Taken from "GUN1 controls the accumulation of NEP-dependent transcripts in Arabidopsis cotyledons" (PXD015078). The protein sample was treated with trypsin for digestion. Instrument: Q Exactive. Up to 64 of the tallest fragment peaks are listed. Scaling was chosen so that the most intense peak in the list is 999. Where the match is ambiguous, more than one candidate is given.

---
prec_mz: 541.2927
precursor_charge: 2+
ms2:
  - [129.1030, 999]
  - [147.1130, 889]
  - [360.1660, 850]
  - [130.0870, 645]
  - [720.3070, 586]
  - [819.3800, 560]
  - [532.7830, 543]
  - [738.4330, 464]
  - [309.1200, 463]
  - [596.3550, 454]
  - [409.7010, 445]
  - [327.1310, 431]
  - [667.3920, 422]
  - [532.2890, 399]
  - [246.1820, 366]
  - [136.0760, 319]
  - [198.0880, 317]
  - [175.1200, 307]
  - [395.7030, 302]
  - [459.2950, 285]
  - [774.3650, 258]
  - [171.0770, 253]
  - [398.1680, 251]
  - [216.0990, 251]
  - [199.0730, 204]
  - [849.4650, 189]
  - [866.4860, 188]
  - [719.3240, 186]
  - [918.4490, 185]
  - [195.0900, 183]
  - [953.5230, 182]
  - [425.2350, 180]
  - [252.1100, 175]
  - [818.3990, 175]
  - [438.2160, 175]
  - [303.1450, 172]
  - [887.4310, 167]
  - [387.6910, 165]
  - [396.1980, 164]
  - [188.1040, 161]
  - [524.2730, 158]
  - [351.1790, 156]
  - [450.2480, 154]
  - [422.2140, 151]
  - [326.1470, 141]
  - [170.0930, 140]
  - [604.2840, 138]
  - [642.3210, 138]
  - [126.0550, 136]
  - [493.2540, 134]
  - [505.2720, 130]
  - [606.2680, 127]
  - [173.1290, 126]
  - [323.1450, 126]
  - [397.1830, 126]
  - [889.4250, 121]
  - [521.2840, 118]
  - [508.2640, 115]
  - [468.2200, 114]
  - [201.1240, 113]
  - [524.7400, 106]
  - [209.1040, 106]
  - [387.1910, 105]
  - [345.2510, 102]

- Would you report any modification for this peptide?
  Modifications to report: none.

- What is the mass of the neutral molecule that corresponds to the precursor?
  That works out to 1080.571 Da: (m/z − 1.00728) × 2.

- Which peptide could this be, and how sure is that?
  QSQAAHNVVK
Estimated confidence: 0.99

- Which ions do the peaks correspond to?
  [(129.10, "y1-H2O+"), (130.09, "y1-NH3+"), (147.11, "y1+"), (188.10, "a2+"), (198.09, "b2-H2O+"), (199.07, "b2-NH3+"), (209.10, "AH internal"), (216.10, "b2+"), (246.18, "y2+"), (252.11, "HN internal"), (303.15, "b6-H2O++"), (323.15, "AHN internal"), (326.15, "b3-H2O+"), (327.13, "b3-NH3+"), (345.25, "y3+"), (351.18, "HNV internal"), (360.17, "b7-H2O++"), (397.18, "b4-H2O+"), (398.17, "b4-NH3+"), (409.70, "b8-H2O++"), (422.21, "AHNV internal"), (425.24, "y8-NH3++"), (450.25, "HNVV internal"), (459.30, "y4+"), (468.22, "b5-H2O+"), (532.29, "precursor-H2O++"), (532.78, "precursor-NH3++"), (596.36, "y5+"), (606.27, "b6-NH3+"), (667.39, "y6+"), (719.32, "b7-H2O+"), (720.31, "b7-NH3+"), (738.43, "y7+"), (818.40, "b8-H2O+"), (819.38, "b8-NH3+"), (849.47, "y8-NH3+"), (866.49, "y8+"), (918.45, "b9-NH3+"), (953.52, "y9+")]